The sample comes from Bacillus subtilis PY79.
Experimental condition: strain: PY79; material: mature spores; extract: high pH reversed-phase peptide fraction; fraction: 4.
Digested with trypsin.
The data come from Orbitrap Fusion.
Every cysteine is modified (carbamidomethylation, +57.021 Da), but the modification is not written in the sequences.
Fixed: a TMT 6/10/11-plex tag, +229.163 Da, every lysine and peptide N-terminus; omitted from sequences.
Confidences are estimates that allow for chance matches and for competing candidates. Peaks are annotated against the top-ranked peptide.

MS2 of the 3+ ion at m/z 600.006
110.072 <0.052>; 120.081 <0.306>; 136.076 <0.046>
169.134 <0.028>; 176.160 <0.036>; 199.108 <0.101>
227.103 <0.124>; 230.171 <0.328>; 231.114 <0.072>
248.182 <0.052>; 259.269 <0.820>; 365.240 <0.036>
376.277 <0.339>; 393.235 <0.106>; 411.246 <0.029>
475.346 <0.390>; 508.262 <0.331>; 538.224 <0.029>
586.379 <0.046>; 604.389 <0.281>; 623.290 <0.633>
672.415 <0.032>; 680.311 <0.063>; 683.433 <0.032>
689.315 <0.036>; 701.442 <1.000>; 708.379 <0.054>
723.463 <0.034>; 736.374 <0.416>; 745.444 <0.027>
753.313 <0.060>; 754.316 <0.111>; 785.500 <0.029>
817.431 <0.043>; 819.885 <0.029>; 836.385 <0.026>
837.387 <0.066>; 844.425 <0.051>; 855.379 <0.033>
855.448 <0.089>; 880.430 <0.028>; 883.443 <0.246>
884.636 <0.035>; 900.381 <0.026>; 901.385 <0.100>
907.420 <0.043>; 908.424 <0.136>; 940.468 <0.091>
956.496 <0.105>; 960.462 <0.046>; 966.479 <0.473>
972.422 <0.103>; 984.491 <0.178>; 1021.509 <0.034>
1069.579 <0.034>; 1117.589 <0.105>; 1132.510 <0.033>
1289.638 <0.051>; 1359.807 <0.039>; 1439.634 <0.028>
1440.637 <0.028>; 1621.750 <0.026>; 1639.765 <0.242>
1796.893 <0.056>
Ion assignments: imm F at 120.081; imm Y at 136.076; PE-CO internal at 199.108; PE internal at 227.103; whole tag at 230.171; a1 at 365.240; y1 at 376.277; b1 at 393.235; y2 at 475.346; b2 at 508.262; y3-H2O at 586.379; y3 at 604.389; b3 at 623.290; y4-H2O at 683.433; y4 at 701.442; a4 at 708.379; b4 at 736.374; a5 at 855.448; b5 at 883.443; a6 at 956.496; b6-H2O at 966.479; b6 at 984.491
Sequence: YN(+0.98)DIFTIPEVK
Probability correct: 0.99
Theoretical neutral mass: 1796.9966 Da; Explained intensity: 65%; Bond coverage: 10 of 10; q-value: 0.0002; From protein: Tryptophan--tRNA ligase (trpS, P21656); Residues: 166-176; Residues whose order the peaks leave open: none